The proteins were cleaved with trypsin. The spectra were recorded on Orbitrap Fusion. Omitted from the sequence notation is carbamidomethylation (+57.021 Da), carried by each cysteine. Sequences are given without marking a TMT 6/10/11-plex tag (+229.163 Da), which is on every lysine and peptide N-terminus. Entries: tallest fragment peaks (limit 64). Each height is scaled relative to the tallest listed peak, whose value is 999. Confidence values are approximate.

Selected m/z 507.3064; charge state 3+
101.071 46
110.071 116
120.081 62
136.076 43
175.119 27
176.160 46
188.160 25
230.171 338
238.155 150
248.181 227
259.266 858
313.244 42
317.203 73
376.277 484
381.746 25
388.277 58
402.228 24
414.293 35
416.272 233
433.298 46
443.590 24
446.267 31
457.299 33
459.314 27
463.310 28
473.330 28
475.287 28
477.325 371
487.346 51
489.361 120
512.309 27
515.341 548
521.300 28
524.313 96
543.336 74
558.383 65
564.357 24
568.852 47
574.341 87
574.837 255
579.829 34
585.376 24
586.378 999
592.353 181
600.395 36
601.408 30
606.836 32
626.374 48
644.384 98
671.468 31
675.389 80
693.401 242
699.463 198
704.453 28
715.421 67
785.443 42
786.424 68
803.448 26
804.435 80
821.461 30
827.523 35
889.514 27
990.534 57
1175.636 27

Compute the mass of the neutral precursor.
The calculation (m/z − 1.00728) × 3 returns 1518.897 Da.

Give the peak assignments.
376.28 is y1 +K, 489.36 is y2 +I, 704.45 is y4 +SQ, 414.29 is b2 +AI, 543.34 is b3 +E, 644.38 is b4 +T, 715.42 is b5 +A, 600.40 is y3-NH3, 626.37 is b4-H2O, 515.34 is a3, 101.07 is immonium Q, 230.17 is intact tag

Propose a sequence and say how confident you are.
AIETATSQIK
Chance of being right: 99%

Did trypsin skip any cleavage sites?
None present.

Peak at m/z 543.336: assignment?
m/z 543.336 = b3; the first 3 residues (AIE), charge 1+.

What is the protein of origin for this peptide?
Isochorismate synthase MenF (menF, P23973), residues 211 to 220.

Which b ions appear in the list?
b2, b3, b4 and b5.